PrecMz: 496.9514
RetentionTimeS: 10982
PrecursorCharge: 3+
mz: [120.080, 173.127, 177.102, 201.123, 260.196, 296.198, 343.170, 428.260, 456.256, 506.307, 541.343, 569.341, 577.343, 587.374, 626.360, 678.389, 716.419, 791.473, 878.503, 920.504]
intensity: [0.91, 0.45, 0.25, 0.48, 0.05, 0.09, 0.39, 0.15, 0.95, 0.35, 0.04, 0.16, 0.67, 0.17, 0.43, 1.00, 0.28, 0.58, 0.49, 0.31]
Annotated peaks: y2 260.196; y5 587.374; y6 716.419; y8 920.504; b3 343.170; b4 456.256; b5 569.341; b6 626.360; a4 428.260; a5 541.343; imm F 120.080
Candidates, best first: {"RGEIIGFEVDILK": "confident, 99%"}
PTMs: none
Calculated monoisotopic mass: 1487.8348 Da
Precursor error: -1.6 ppm
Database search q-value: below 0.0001
Neutral mass: 1487.832 Da
Looks chimeric with: LSLTAALFR, 2+, precursor 496.30. Ions: b2 201.123; y4 506.307; y5 577.343; y6 678.389; y7 791.473; y8 878.503

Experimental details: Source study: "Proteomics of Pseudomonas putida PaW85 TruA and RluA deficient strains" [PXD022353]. Sample species: Pseudomonas putida KT2440. Recorded for this sample: strain: PaW85 (KT2440 isogenic); material: whole cells; genotype: rluA deletion; medium: M9 glucose + casamino acids; time: mid-log phase. Protease: trypsin. Recorded on LTQ Orbitrap XL.